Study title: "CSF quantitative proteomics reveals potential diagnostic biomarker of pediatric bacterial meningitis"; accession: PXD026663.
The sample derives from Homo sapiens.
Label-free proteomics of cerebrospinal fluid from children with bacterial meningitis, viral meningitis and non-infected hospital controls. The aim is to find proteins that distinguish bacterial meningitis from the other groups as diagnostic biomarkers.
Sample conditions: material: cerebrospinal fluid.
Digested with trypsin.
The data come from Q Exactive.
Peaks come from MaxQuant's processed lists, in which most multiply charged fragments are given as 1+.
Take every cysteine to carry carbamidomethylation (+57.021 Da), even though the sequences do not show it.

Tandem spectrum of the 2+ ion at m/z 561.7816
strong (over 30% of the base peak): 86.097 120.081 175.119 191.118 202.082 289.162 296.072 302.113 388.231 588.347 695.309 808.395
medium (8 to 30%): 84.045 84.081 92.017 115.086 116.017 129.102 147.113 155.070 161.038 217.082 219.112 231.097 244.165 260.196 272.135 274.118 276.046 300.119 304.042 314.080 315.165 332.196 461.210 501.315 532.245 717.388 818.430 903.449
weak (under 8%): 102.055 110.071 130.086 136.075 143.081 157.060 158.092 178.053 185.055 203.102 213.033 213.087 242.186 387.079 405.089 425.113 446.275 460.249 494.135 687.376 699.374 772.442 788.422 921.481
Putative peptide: SNILYAGNDR
Reliability: strong
Elemental formula: C47H75N15O17 | Calculated monoisotopic mass: 1121.5465 Da | Explained intensity: 33% | Source protein: IgLON family member 5 (IGLON5, A6NGN9) | Position in protein: 69-78 | Species: Homo sapiens
Annotated peaks: Imm-L/I 86.10, Imm-Y 136.08, y1-NH3 158.09, y1 175.12, b2-NH3 185.06, b2 202.08, y2-H2O 272.14, b3 315.17, y4 461.21, y5 532.25, y6 695.31, y7 808.40, y8 921.48